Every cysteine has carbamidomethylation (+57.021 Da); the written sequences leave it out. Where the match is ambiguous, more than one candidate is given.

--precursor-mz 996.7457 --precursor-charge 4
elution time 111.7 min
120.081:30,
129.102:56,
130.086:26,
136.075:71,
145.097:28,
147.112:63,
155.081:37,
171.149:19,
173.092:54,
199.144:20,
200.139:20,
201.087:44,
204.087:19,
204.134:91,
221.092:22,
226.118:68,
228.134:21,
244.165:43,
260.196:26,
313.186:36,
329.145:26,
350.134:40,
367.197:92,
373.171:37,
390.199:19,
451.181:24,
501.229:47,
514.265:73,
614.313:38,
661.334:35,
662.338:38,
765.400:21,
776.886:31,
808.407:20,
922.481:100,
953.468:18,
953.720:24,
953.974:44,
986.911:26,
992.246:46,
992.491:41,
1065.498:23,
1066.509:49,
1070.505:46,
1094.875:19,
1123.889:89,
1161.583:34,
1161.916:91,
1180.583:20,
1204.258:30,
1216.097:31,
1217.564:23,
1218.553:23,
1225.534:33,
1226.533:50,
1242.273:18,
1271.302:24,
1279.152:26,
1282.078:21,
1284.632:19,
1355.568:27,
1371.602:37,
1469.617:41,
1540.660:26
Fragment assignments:
| m/z | ion |
|---|---|
| 147.112 | y1 +K |
| 260.196 | y2 +I |
| 922.481 | y16++ |
| 1180.583 | y20++ |
| 1216.097 | y21++ +A |
| 1284.632 | y22++ +H |
| 1094.875 | y29+++ |
| 1123.889 | y30+++ +S |
| 1161.583 | y31+++ +I |
| 1204.258 | y32+++ +Q |
| 953.468 | y34++++ +AE |
| 173.092 | b2 +AT |
| 373.171 | b4 +AE |
| 501.229 | b5 +Q |
| 614.313 | b6 +I |
| 776.886 | b15++ |
| 1070.505 | b20++ |
| 1065.498 | b29+++ |
| 129.102 | y1-H2O |
| 130.086 | y1-NH3 |
| 155.081 | b2-H2O |
| 226.118 | b3-H2O |
| 145.097 | a2 |
| 992.246 | prec-NH3++++ |
| 313.186 | int AIQ |
| 329.145 | int AEQ |
| 953.720 | y34++++ isotope |
| 953.974 | y34++++ 2nd isotope |
| 992.491 | prec-NH3++++ isotope |
| 1161.916 | y31+++ isotope |
Candidate: ATAEQISSQTGNKVHAIQCDVRDPDMVQNTVSELIK isolated at M+1, high
Modifications: only the fixed ones
Formula: C165H276N50O60S2
Share of listed intensity explained: 51%
Protein: 2,4-dienoyl-CoA reductase [(3E)-enoyl-CoA-producing], mitochondrial (DECR1, Q16698)
Protein positions: 98-133
Organism: Homo sapiens
Observed mass: 3982.954 Da (M+1 peak)
Order taken from the database: A1-T2, A3-E4, S8-V14, I17-D20, V21-N29, T30-L34

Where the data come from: The specimen is from Homo sapiens. Recorded for this sample: method: strong cation exchange fractionation; extract: strong cation exchange peptide fraction; fraction: SCX fraction 5. Digestion: trypsin. Fragmentation mode: HCD.